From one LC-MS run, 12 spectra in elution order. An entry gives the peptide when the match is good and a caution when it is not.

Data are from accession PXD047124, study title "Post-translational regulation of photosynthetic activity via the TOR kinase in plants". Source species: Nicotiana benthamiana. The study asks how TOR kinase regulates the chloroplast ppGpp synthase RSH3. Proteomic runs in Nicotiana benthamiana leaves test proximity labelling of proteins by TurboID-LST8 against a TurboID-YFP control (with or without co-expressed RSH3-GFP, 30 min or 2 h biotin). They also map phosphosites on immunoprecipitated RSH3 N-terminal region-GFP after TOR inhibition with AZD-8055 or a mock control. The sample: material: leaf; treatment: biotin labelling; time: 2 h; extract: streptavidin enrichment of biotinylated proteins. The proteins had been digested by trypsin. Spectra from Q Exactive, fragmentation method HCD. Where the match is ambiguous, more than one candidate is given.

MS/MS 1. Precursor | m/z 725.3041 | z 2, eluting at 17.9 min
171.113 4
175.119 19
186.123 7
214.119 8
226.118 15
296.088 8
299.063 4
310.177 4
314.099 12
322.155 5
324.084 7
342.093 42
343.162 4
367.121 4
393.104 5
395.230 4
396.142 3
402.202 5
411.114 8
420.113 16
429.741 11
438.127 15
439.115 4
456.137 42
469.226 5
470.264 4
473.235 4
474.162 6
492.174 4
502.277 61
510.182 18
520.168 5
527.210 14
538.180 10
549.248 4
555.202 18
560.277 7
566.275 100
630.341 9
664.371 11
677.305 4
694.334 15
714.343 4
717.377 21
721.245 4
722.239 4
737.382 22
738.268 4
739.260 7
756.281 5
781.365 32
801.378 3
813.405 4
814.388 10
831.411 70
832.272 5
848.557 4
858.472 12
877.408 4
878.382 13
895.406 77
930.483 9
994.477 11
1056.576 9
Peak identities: 175.12 y1 | 322.16 y2 | 469.23 y3 | 566.28 y4 | 694.33 y5 | 781.37 y6 | 895.41 y7 | 994.48 y8 | 342.09 b3 | 456.14 b4 | 555.20 b5 | 756.28 b7 | 502.28 y4-CH4SO | 549.25 y4-NH3 | 677.31 y5-NH3 | 831.41 y7-CH4SO | 878.38 y7-NH3 | 930.48 y8-CH4SO | 324.08 b3-H2O | 438.13 b4-H2O | 439.12 b4-NH3 | 538.18 b5-NH3 | 738.27 b7-H2O | 739.26 b7-NH3 | 314.10 a3 | 527.21 a5 | 186.12 int(NV-CO) | 214.12 int(NV) | 226.12 int(QP) | 343.16 int(ENV)
Plausible peptides:
1. D[Dehydrated]DENVNSQPFM[Oxidation]R: very weak, 35%
2. DD[Dehydrated]ENVNSQPFM[Oxidation]R: very weak, 35%
3. DDE[Dehydrated]NVNSQPFM[Oxidation]R: very weak, 20%
Positional isomers that this scan does not fully resolve.

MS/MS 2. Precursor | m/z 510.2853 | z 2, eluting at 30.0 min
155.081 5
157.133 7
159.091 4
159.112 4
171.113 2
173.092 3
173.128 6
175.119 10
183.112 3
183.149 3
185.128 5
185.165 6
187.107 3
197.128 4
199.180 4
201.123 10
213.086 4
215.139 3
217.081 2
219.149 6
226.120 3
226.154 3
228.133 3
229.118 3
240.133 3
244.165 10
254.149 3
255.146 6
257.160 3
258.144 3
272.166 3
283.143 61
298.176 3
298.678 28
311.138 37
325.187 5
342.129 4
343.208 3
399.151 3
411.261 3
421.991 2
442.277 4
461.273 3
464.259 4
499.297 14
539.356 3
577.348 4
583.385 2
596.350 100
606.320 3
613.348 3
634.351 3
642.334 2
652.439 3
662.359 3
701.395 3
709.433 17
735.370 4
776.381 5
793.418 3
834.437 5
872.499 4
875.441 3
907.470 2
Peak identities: 175.12 y1 | 343.21 y3 | 442.28 y4 | 499.30 y5 | 596.35 y6 | 298.68 y6^2+ | 709.43 y7 | 872.50 y8 | 311.14 b2 | 255.15 y2-NH3 | 283.14 a2 | 155.08 int(PG) | 171.11 int(VA) | 228.13 int(GVA) | 254.15 int(PGV) | 325.19 int(PGVA)
Plausible peptides:
1. FYLPGVAPR: very strong, 99%
Modified residues: none
Formula: C50H74N12O11

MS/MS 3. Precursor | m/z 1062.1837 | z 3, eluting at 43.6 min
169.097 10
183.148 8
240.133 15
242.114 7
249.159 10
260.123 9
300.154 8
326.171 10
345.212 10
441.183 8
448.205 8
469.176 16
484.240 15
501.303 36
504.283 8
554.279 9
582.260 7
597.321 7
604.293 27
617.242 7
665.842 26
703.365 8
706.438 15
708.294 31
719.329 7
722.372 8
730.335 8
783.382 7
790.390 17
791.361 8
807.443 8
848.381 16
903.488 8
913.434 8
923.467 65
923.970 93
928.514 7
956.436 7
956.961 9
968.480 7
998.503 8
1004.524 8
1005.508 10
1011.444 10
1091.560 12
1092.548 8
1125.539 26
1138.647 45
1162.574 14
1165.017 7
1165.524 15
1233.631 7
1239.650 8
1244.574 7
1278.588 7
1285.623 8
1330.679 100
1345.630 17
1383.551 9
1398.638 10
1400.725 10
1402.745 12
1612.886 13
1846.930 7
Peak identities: 448.21 y4 | 604.29 y6 | 703.37 y7 | 790.39 y8 | 903.49 y9 | 1004.52 y10 | 1091.56 y11 | 1162.57 y12 | 1233.63 y13 | 1330.68 y14 | 665.84 y14^2+ | 484.24 b5 | 597.32 b6 | 783.38 b8 | 1125.54 b11 | 1398.64 b14 | 1285.62 y26-H2O^2+ | 240.13 int(PAA) | 242.11 int(AST-H2O) | 260.12 int(AST) | 300.15 int(LDA) | 326.17 int(PEV) | 554.28 int(PEVLD)
Plausible peptides:
1. ASPEVLDAENVSADVEDIPAASTLSVGVDADK: strong, 90%
Modified residues: none
Formula: C134H218N34O55

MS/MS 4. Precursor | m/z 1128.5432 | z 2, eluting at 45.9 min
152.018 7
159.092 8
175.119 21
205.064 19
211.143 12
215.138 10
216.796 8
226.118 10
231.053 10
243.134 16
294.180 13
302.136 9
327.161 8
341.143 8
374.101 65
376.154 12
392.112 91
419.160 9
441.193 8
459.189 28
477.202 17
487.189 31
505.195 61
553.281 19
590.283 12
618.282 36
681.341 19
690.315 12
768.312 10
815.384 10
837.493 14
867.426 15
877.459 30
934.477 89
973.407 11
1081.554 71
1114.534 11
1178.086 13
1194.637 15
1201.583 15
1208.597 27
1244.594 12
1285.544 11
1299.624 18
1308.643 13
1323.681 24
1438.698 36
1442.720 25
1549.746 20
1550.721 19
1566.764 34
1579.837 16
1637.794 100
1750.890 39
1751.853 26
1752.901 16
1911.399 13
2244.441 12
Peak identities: 294.18 y2 | 553.28 y4 | 681.34 y5 | 877.46 y7 | 934.48 y8 | 1081.55 y9 | 1194.64 y10 | 1323.68 y11 | 1438.70 y12 | 1566.76 y13 | 1637.79 y14 | 1750.89 y15 | 392.11 b3 | 505.20 b4 | 618.28 b5 | 1549.75 y13-NH3 | 867.43 y15-NH3^2+ | 374.10 b3-H2O | 487.19 b4-H2O | 477.20 a4 | 590.28 a5 | 215.14 int(EI-CO) | 243.13 int(EI) | 376.15 int(DM[Oxidation]L)
Plausible peptides:
1. EDM[Oxidation]LIAQDEIFGPVQC[Carbamidomethyl]VFK as its M+1 isotope: very strong, 99%
Modified residues: oxidation on M3 and carbamidomethylation on C16
Formula: C100H155N23O32S2

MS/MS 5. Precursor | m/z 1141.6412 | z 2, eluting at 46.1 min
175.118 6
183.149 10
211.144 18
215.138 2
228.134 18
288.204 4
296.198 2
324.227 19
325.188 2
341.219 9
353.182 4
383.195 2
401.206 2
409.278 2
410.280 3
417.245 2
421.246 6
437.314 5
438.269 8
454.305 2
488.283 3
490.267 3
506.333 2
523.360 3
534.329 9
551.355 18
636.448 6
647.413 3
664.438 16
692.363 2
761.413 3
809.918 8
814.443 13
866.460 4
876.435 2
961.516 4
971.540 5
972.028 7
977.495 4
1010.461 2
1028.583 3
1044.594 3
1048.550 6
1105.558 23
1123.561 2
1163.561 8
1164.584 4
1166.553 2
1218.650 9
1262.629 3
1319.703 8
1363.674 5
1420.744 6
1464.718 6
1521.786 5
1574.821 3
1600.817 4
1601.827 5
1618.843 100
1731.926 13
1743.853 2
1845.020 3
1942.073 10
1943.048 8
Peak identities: 175.12 y1 | 288.20 y2 | 417.25 y3 | 488.28 y4 | 814.44 y7 | 961.52 y8 | 1048.55 y9 | 1105.56 y10 | 1218.65 y11 | 1319.70 y12 | 1420.74 y13 | 1521.79 y14 | 761.41 y14^2+ | 1618.84 y15 | 809.92 y15^2+ | 1731.93 y16 | 866.46 y16^2+ | 1845.02 y17 | 1942.07 y18 | 971.54 y18^2+ | 228.13 b2 | 341.22 b3 | 438.27 b4 | 551.36 b5 | 664.44 b6 | 1600.82 y15-H2O | 1601.83 y15-NH3 | 421.25 b4-NH3 | 534.33 b5-NH3 | 647.41 b6-NH3 | 523.36 a5 | 636.45 a6 | 183.15 int(LP-CO) | 211.14 int(LP) | 215.14 int(TI) | 324.23 int(LPI) | 325.19 int(NLP) | 401.21 int(PTTT) | 437.31 int(LPIL)
Plausible peptides:
1. LNLPILPTTTIGSFPQTAELR: moderate, 75%

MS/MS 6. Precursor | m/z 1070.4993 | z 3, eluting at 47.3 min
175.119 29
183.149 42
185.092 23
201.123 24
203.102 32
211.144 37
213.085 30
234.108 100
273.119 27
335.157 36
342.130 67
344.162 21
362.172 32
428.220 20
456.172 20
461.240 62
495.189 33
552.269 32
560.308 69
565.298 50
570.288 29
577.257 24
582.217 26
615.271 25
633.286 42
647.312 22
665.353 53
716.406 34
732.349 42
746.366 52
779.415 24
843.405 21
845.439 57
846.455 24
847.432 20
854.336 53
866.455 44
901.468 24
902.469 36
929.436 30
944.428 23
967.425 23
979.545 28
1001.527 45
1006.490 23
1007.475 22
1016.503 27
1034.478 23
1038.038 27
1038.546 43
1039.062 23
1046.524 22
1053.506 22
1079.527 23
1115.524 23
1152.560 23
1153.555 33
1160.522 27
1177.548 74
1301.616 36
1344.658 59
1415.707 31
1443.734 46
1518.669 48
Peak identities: 234.11 y2 | 335.16 y3 | 495.19 y4 | 582.22 y5 | 854.34 y8 | 967.43 y9 | 1177.55 y11 | 1518.67 y14 | 647.31 b6 | 746.37 b7 | 845.44 b8 | 902.47 b9 | 1001.53 b10 | 1301.62 b13 | 1160.52 y11-NH3 | 273.12 int(SNA) | 342.13 int(PDE) | 344.16 int(PTY-H2O) | 362.17 int(PTY) | 456.17 int(NPDE) | 461.24 int(PTYV) | 552.27 int(PDEPI) | 560.31 int(PTYVV) | 665.35 int(PDEPII)
Plausible peptides:
1. GDIPTYVVGVNADLYNPDEPIISNASC[Carbamidomethyl]TTN: strong, 90%
Modified residues: carbamidomethylation on C27
Formula: C138H213N35O51S

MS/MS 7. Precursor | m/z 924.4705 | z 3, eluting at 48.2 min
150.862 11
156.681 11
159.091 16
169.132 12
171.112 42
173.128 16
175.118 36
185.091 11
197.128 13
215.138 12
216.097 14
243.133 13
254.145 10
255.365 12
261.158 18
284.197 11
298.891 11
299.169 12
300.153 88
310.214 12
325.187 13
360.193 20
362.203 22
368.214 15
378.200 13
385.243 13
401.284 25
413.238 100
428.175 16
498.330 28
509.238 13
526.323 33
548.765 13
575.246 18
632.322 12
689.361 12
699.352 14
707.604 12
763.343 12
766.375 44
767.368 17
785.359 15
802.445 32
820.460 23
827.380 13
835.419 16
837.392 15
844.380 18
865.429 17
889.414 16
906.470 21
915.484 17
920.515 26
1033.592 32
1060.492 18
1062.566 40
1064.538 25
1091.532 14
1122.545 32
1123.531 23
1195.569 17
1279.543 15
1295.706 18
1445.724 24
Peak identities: 261.16 y2 | 362.20 y3 | 835.42 y8 | 906.47 y9 | 171.11 b2 | 300.15 b3 | 413.24 b4 | 526.32 b5 | 385.24 a4 | 498.33 a5 | 299.17 int(QAV) | 428.18 int(PSEN) | 575.25 int(PSENF)
Plausible peptides:
1. GLELIPSENFTSLSVM[Oxidation]QAVGSVMTNK as its M+3 isotope: moderate, 80%

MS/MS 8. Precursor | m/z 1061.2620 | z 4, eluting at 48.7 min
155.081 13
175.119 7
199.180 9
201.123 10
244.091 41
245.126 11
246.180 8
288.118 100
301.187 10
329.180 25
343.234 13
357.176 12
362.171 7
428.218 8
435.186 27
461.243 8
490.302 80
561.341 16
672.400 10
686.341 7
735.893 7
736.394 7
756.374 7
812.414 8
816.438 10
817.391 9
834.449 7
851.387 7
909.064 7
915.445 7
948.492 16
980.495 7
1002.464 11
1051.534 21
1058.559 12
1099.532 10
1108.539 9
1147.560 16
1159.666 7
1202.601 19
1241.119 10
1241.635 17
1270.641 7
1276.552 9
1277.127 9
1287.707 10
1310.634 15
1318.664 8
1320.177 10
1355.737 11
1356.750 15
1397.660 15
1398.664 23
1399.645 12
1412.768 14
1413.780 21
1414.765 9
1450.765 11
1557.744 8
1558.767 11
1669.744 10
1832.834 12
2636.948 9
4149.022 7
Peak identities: 246.18 y2 | 490.30 y4 | 561.34 y5 | 834.45 y7 | 948.49 y8 | 1310.63 y11 | 1397.66 y12 | 1669.74 y15 | 244.09 b3 | 357.18 b4 | 1558.77 b15 | 1277.13 b24-H2O^2+ | 329.18 a4 | 362.17 int(PTY) | 1398.66 y12 isotope
Plausible peptides:
1. GADIPTYVVGVNEQDYSHEVANIVSNASC[Carbamidomethyl]TTNC[Carbamidomethyl]LAPFVK as its M+2 isotope: weak, 55%
2. GADIPTYVVGVNEQDYSHEVAN[Deamidated]IVSNASC[Carbamidomethyl]TTNC[Carbamidomethyl]LAPFVK as its M+1 isotope: very weak, 25%
3. GADIPTYVVGVNEQDYSHEVANIVSN[Deamidated]ASC[Carbamidomethyl]TTNC[Carbamidomethyl]LAPFVK as its M+1 isotope: very weak, 5%
The extra dalton could be deamidation or an isotope peak.

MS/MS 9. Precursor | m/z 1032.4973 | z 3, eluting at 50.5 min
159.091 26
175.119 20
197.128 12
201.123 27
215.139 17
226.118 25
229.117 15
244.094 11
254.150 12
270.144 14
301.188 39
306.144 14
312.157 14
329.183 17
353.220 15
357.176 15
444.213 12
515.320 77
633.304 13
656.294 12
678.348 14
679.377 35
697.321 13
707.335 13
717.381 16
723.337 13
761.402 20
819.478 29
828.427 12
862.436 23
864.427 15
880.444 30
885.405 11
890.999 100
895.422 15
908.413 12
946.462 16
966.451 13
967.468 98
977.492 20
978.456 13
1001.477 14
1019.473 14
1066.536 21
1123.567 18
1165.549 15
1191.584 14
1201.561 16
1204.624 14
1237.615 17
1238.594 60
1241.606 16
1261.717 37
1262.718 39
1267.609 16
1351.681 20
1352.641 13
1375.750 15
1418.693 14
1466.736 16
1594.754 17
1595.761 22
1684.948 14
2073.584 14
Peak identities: 515.32 y5 | 717.38 y7 | 880.44 y8 | 967.47 y9 | 1066.54 y10 | 1123.57 y11 | 1238.59 y12 | 1351.68 y13 | 1594.75 y16 | 1466.74 y28^2+ | 862.44 b8 | 1191.58 b11 | 201.12 y4-NH3^2+ | 946.46 b9-NH3 | 244.09 int(GGE) | 270.14 int(PAT) | 357.18 int(VEQ) | 444.21 int(SVEQ) | 1595.76 y16 isotope
Plausible peptides:
1. YSVEQVGVTVEFYGGELN[Deamidated]GVSYSDPATVK: strong, 90%
Modified residues: deamidation on N18
Formula: C139H207N31O49

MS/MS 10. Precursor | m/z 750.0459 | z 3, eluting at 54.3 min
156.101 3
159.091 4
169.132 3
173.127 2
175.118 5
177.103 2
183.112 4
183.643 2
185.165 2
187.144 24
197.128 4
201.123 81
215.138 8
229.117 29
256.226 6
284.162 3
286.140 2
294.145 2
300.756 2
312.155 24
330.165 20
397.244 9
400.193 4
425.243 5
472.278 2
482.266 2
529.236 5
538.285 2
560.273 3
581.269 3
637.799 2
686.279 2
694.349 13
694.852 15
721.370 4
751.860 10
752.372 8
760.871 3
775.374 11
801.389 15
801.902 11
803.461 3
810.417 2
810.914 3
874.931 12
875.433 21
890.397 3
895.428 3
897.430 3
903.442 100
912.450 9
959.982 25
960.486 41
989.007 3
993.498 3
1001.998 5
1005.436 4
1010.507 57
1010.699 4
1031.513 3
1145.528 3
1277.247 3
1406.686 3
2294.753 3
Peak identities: no ion series assigned
Plausible peptides: unassigned

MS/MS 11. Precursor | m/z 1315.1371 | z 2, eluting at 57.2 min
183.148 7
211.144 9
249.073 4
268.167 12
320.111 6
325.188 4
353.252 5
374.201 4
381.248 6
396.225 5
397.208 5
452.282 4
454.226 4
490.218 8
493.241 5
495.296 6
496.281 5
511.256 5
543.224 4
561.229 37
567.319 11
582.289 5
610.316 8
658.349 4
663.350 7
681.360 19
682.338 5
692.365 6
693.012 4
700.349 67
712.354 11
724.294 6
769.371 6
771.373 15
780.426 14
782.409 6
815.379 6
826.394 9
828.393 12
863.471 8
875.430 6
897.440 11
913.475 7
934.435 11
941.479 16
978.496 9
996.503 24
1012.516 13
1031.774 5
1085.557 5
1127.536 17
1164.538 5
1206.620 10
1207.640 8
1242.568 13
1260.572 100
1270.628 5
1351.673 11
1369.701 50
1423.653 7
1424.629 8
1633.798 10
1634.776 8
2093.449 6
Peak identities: 249.07 y2 | 320.11 y3 | 490.22 y5 | 700.35 y7 | 815.38 y8 | 1260.57 y13 | 1423.65 y14 | 1633.80 y16 | 495.30 b6 | 681.36 b8 | 780.43 b9 | 996.50 b11 | 1206.62 b13 | 1369.70 b14 | 682.34 y7-H2O | 1242.57 y13-H2O | 663.35 b8-H2O | 863.47 b10-H2O | 978.50 b11-H2O | 1351.67 b14-H2O | 183.15 int(PL-CO) | 211.14 int(PL) | 268.17 int(GPL) | 325.19 int(GGPL) | 381.25 int(PLGL) | 397.21 int(PLGE) | 496.28 int(PLGEV) | 561.23 int(PGGSFD) | 567.32 int(PLGLAD)
Plausible peptides:
1. VAGGPLGEVTDPLYPGGSFDPLGLADD: strong, 90%
Modified residues: none
Formula: C118H177N27O41

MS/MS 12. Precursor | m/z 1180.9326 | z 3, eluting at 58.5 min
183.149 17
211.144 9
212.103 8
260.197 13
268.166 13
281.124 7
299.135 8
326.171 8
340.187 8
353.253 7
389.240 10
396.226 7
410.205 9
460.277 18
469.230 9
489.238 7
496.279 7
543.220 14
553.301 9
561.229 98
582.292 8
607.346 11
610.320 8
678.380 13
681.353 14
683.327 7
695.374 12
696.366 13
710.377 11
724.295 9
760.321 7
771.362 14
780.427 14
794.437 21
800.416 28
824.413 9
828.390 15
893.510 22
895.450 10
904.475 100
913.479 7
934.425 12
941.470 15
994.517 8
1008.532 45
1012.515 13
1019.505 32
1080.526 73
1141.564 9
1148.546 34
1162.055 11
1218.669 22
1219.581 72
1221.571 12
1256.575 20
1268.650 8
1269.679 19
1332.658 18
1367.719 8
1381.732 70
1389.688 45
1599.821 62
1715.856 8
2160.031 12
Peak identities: 260.20 y2 | 389.24 y3 | 460.28 y4 | 607.35 y5 | 678.38 y6 | 904.48 y8 | 1019.51 y9 | 1148.55 y10 | 1219.58 y11 | 1332.66 y12 | 1389.69 y13 | 1599.82 y15 | 800.42 y15^2+ | 2160.03 y21 | 1080.53 y21^2+ | 1162.06 y22^2+ | 695.37 b8 | 794.44 b9 | 893.51 b10 | 1008.53 b11 | 1218.67 b13 | 1381.73 b14 | 183.15 int(PL-CO) | 211.14 int(PL) | 212.10 int(GGP) | 268.17 int(GPL) | 299.14 int(PGGS) | 326.17 int(DPL) | 561.23 int(PGGSFD)
Plausible peptides:
1. VAGGPLGE[Methyl]VVDPLYPGGSFDPLGLAEDPEAFAELK: weak, 60%